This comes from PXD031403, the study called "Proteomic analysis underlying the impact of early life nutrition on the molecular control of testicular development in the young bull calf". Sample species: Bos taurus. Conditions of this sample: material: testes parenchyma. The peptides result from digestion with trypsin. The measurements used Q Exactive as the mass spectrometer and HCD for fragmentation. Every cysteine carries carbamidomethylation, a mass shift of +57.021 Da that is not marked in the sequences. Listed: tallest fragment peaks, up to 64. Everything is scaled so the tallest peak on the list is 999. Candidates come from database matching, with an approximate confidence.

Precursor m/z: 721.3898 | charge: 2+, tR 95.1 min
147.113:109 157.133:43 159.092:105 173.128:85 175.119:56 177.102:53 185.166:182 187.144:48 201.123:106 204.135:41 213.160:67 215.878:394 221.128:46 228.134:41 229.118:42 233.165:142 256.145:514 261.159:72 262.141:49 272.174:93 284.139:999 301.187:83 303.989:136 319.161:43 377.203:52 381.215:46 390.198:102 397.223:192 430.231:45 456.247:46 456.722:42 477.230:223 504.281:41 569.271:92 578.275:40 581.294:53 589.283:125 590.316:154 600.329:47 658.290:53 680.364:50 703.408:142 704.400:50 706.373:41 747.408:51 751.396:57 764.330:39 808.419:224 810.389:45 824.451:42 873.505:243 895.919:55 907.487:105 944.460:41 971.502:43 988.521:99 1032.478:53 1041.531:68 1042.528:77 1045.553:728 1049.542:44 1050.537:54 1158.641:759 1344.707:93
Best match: PWLGDGLLLSAGDK, 0.99
Chemical formula: C66H104N16O20
Monoisotopic mass: 1440.7613 Da
Precursor error: +2.6 ppm
Intensity explained: 58%
Backbone bonds with an ion: 11 of 13
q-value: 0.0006
Stretches of unproven order: G6-L8
Ions assigned: 147.11 = y1, 159.09 = imm W, 173.13 = internal LS-CO, 201.12 = internal LS, 256.15 = a2, 262.14 = y2, 284.14 = b2, 319.16 = y3, 390.20 = y4, 397.22 = b3, 477.23 = y5, 569.27 = b5, 590.32 = y6, 873.51 = y9, 971.50 = y10-NH3, 988.52 = y10, 1045.55 = y11, 1158.64 = y12, 1344.71 = y13